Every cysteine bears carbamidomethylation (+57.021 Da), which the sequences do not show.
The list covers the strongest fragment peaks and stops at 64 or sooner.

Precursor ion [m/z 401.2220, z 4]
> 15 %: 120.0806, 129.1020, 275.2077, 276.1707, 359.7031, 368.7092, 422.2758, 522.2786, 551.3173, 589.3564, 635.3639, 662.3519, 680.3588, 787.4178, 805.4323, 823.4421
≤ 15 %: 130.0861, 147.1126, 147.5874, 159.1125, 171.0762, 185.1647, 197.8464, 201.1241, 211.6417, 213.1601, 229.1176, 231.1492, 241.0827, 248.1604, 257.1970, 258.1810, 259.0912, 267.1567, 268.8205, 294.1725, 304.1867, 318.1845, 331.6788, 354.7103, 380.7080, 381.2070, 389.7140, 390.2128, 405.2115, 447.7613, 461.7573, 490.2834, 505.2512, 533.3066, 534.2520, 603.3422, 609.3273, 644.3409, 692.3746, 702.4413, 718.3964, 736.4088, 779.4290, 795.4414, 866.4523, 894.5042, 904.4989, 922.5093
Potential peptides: {"HRLDITSVEEFKK": "99%"}
PTMs: none; Molecular formula: C71H116N20O22; Monoisotopic mass: 1600.8573 Da; Error: +1.0 ppm; Explained intensity: 82%; Bond coverage: 10 of 12; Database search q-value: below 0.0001; Source protein: T-complex protein 1 subunit epsilon (SMACR_06155, A0A8S8ZFU0); Observed mass: 1600.859 Da; Stretches of unproven order: H1-R2, L3-D4
Assigned peaks: 120.0806 immonium F | 129.1020 y1-18 | 130.0861 y1-17 | 147.1126 y1 | 147.5874 b2(2+) | 201.1241 int(LD-28) | 211.6417 y3(2+) | 229.1176 int(LD) | 241.0827 int(EE-18) | 257.1970 y2-18 | 258.1810 y2-17 | 259.0912 int(EE) | 267.1567 y4-18(2+) | 275.2077 y2 | 276.1707 int(FK) | 318.1845 b5(2+) | 331.6788 y5-18(2+) | 359.7031 b6-18(2+) | 368.7092 b6(2+) | 405.2115 int(EFK) | 422.2758 y3 | 461.7573 b8(2+) | 505.2512 b4-17 | 522.2786 b4 | 533.3066 y4-18 | 534.2520 int(EEFK) | 551.3173 y4 | 635.3639 b5 | 662.3519 y5-18 | 680.3588 y5 | 718.3964 b6-18 | 736.4088 b6 | 779.4290 y6 | 795.4414 a7 | 805.4323 b7-18 | 823.4421 b7 | 866.4523 y7 | 904.4989 b8-18 | 922.5093 b8

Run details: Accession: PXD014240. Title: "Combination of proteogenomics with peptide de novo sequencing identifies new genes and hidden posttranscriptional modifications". Taxonomy: Sordaria macrospora. Sample conditions: strain: R19027 (wild type); genotype: wild type; genome: PRJNA391581; material: mycelium; time: 7 days; medium: BMM liquid medium; method: trypsin digestion, pH 8. Protein cleavage by trypsin.